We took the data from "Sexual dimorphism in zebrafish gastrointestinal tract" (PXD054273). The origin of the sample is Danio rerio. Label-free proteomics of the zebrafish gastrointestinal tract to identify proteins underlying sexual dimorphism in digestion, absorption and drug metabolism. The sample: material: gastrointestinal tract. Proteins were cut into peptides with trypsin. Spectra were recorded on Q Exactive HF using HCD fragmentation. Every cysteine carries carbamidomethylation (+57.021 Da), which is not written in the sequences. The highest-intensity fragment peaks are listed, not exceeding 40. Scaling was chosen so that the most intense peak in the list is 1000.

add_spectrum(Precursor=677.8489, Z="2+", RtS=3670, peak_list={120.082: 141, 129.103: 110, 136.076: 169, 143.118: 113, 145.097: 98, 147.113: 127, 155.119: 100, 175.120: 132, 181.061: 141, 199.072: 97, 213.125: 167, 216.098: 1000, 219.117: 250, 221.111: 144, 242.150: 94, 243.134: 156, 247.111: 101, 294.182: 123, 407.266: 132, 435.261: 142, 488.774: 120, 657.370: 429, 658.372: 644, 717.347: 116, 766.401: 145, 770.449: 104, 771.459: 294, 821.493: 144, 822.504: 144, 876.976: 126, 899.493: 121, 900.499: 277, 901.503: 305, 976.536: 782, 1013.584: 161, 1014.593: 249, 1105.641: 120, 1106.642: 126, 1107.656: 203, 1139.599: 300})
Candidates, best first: {"SQYPLTFEEIK": "90%"}
Modifications: none
Calculated monoisotopic mass: 1353.6816 Da
Error: +1.2 ppm
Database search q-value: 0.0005
Protein match: Beta-galactosidase-1-like protein precursor (glb1l, F1QXE8)
Explained peaks: 147.113 = y1; 766.401 = y6; 976.536 = y8; 488.774 = y8^2+; 1139.599 = y9; 216.098 = b2; 129.103 = y1-18; 199.072 = b2-17; 717.347 = internal PLTFEE; 120.082 = F immonium; 136.076 = Y immonium